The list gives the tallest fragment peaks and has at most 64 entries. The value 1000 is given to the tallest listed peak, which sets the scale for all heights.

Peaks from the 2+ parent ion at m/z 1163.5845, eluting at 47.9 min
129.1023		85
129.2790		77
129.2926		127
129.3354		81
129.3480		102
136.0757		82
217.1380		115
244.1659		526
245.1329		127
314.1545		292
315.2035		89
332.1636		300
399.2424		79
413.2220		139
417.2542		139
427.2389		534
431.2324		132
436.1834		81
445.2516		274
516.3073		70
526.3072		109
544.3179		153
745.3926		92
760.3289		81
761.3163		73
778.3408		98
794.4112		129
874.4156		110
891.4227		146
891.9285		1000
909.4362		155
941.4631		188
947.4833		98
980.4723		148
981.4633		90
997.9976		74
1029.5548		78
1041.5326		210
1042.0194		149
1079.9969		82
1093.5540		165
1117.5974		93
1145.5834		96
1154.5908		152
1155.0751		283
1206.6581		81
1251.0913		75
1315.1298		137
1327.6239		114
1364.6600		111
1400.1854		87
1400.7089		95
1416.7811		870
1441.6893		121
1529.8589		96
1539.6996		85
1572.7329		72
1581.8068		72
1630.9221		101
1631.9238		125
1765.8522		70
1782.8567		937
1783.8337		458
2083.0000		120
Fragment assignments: 891.9285: y(19)^2, 1782.8567: y(19), 427.2389: b(4)-H2O, 244.1659: y(2), 332.1636: b(3), 314.1545: b(3)-H2O, 1155.0751: prec-NH3^2, 445.2516: b(4), 1041.5326: y(22)^2, 941.4631: y(20)^2, 544.3179: b(5), 1154.5908: prec-H2O^2, 417.2542: a(4), 245.1329: b(2), 1441.6893: y(16), 2083.0000: b(22), 217.1380: a(2), 1327.6239: y(15), 526.3072: b(5)-H2O, 778.3408: y(17)-NH3^2, 745.3926: y(9), 315.2035: y(3), 129.1023: y(1)-H2O, 997.9976: y(21)^2, 1581.8068: b(15), 1572.7329: y(17), 1765.8522: y(19)-NH3
Leading candidate: MLSIVPLMNGGGLFETGAGGSAPK, carrying a sodium ion in place of a proton (+21.982 Da) at an undetermined site [about even]
Observed mass: 2325.154 Da

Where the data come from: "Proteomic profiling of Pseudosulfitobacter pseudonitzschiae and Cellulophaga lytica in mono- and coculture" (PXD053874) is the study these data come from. Organisms in this study: Cellulophaga lytica and Pseudosulfitobacter pseudonitzschiae. The study examines how coculture on agar affects the proteomes of the marine bacteria Pseudosulfitobacter pseudonitzschiae SW and Cellulophaga lytica PlyA2, which interact through microbial hitchhiking. Monocultures of each strain and cocultures were grown on rich marine agar, with four biological replicate plates per condition, and analysed by label-free shotgun proteomics. Recorded for this sample: material: cells from agar colonies; medium: RMAR agar (1.2% agar). The protease used was trypsin. Instrument and fragmentation method: Orbitrap Exploris 480, HCD.